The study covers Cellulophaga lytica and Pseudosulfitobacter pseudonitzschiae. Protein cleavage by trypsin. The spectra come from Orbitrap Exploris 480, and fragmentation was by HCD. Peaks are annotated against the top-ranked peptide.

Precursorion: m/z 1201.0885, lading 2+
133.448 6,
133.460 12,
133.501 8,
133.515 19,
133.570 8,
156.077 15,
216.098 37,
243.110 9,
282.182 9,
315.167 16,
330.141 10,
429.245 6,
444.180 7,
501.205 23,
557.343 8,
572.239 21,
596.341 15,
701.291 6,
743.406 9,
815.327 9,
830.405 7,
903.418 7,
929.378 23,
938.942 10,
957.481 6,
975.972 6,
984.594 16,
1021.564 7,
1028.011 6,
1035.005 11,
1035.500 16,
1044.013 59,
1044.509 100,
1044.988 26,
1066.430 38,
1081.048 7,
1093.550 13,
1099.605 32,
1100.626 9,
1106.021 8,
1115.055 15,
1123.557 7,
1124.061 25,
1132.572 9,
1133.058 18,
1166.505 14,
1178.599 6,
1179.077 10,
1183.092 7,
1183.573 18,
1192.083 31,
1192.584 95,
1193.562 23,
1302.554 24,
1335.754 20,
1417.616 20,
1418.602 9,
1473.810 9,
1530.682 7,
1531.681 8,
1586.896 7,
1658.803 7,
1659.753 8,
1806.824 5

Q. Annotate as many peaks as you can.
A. y1 at 156.08 | y2 at 243.11 | y3 at 330.14 | y4 at 444.18 | y5 at 501.21 | y6 at 572.24 | y7 at 701.29 | y8 at 815.33 | y9 at 929.38 | y10 at 1066.43 | y12 at 1302.55 | y14 at 1530.68 | y16++ at 903.42 | y17++ at 938.94 | y19++ at 1044.01 | y20++ at 1093.55 | b2 at 216.10 | b3 at 315.17 | b6 at 596.34 | b7 at 743.41 | b9 at 984.59 | b10 at 1099.61 | b12 at 1335.75 | b21++ at 1123.56 | y19-H2O++ at 1035.01 | y19-NH3++ at 1035.50 | b19-NH3++ at 1028.01 | b21-NH3++ at 1115.06 | p-H2O++ at 1192.08 | p-NH3++ at 1192.58 | internal PLA at 282.18 | internal PLAFK at 557.34 | y19++ M+1 at 1044.51 | y14 M+1 at 1531.68

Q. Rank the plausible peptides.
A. {"TNVPLAFKIDHVHNNEAGNSSH": 0.99}

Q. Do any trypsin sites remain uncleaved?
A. No cut occurred after K8, so the count is 1.

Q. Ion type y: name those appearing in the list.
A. y1, y2, y3, y4, y5, y6, y7, y8, y9, y10, y12, y14, y16, y17, y19 and y20.